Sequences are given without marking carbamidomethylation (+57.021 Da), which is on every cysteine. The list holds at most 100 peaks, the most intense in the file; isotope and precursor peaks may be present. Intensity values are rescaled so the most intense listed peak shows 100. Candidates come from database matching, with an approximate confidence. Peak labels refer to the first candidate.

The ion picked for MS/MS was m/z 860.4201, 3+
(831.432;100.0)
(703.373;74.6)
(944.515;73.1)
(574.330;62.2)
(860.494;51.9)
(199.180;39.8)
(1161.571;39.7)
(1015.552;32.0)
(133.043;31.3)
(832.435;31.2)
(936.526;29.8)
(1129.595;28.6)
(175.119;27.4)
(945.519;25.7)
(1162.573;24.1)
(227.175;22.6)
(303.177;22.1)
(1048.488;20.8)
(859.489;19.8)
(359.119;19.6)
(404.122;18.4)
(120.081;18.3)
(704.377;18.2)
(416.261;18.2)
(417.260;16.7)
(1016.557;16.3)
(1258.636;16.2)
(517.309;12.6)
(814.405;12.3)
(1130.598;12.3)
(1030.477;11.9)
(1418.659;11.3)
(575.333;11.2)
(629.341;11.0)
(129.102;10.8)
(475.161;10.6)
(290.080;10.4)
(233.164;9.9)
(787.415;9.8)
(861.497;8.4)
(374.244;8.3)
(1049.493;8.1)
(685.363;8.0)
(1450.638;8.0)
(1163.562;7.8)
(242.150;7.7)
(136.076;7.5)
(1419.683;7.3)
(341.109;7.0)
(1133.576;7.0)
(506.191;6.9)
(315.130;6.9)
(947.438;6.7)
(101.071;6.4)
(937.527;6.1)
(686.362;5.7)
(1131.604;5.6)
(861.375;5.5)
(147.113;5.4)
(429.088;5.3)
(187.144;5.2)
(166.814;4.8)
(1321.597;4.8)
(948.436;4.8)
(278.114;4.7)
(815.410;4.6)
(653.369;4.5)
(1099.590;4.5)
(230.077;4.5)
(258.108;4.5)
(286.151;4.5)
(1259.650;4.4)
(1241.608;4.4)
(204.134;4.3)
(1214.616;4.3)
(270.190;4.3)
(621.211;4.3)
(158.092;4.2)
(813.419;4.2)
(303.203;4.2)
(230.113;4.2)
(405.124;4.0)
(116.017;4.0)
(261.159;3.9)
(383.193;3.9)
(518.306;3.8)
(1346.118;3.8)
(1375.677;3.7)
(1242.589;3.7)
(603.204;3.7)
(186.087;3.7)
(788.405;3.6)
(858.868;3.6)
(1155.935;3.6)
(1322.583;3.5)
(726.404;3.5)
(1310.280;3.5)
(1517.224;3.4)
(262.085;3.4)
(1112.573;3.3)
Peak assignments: y1 +R (175.119), y2 +Q (303.177), y3 +L (416.261), y4 +T (517.309), y5 +G (574.330), y6 +E (703.373), y7 +Q (831.432), y8 +L (944.515), y9 +A (1015.552), y10 +N (1129.595), y11 +E (1258.636), y12 +C (1418.659), b2 +FL (261.159), b5 +RPD (629.341), b7 +GT (787.415), b8 +C (947.438), b9 +T (1048.488), b10 +L (1161.571), b11 +C (1321.597), b12 +E (1450.638), y1-NH3 (158.092), y2-NH3 (286.151), y6-H2O (685.363), y7-H2O (813.419), y7-NH3 (814.405), y10-NH3 (1112.573), y11-NH3 (1241.608), b9-H2O (1030.477), a2 (233.164), a10 (1133.576), NA internal (186.087), QE-CO internal (230.113), LQ internal (242.150), QE internal (258.108), TC internal (262.085), LR internal (270.190), CE internal (290.080), ENA internal (315.130), CEN internal (404.122), CENA internal (475.161), imm Q (101.071), imm F (120.081), imm C(cam) (133.043), CEN internal 13C (405.124), y5 13C (575.333), y6-H2O 13C (686.362), y6 13C (704.377), y7-NH3 13C (815.410), y7 13C (832.435), y8 13C (945.519), b8 13C (948.436), y9 13C (1016.557), b9 13C (1049.493), y10 13C (1130.598), y10 13C2 (1131.604), b10 13C (1162.573)
Matches:
#1 FLRPDGTCTLCENALQEGTLQR: near certain, 99%
Modifications: only the fixed ones | Calculated monoisotopic mass: 2578.2268 Da | Explained intensity: 71% | Backbone bonds with an ion: 17 of 21 | Neutral mass: 2578.238 Da

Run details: The sample was prepared from Homo sapiens. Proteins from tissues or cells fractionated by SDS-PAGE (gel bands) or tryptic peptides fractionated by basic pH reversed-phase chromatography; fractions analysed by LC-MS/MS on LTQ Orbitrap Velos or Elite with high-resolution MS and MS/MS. Protein cleavage by trypsin. Fragmentation was carried out by HCD.